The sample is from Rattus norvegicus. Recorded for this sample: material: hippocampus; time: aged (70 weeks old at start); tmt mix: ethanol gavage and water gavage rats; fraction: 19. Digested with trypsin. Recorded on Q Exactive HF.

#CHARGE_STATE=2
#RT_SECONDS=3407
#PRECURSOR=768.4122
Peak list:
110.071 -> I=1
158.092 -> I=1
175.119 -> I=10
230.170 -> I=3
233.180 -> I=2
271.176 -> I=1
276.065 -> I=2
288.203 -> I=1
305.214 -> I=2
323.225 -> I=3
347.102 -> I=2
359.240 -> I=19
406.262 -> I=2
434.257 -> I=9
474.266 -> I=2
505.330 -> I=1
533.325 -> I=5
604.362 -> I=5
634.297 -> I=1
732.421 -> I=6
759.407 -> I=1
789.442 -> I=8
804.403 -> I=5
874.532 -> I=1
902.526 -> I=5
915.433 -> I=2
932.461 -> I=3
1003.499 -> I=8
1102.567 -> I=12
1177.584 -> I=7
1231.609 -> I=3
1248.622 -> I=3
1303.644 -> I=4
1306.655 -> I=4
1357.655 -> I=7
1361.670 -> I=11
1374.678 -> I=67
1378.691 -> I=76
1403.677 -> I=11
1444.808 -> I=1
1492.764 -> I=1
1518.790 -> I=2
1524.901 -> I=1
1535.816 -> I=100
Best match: (tmtpro)-EVAQGLC(cam)DAIR 99%
Molecular formula: C58[13C]7H111N17[15N]2O21S | Calculated mass: 1534.8098 Da | Error: +0.0 ppm | Backbone bonds with an ion: 10 of 10 | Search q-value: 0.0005 | Protein match: NAD(+) hydrolase SARM1 (Sarm1, D3ZUM2) | Taxon: Rattus norvegicus | Measured neutral mass: 1534.810 Da | Stretches of unproven order: none
Peaks accounted for: 158.09 [y1-NH3]; 175.12 [y1]; 271.18 [y2-NH3]; 288.20 [y2]; 305.21 [tag ion]; 347.10 [C(cam)DA internal]; 359.24 [y3]; 406.26 [a1]; 434.26 [b1]; 474.27 [y4]; 505.33 [a2]; 533.33 [b2]; 604.36 [b3]; 634.30 [y5]; 732.42 [b4]; 759.41 [p-H2O^2+]; 789.44 [b5]; 804.40 [y7]; 874.53 [a6]; 902.53 [b6]; 915.43 [y8-NH3]; 932.46 [y8]; 1003.50 [y9]; 1102.57 [y10]; 1177.58 [b8]; 1248.62 [b9]; 1535.82 [p]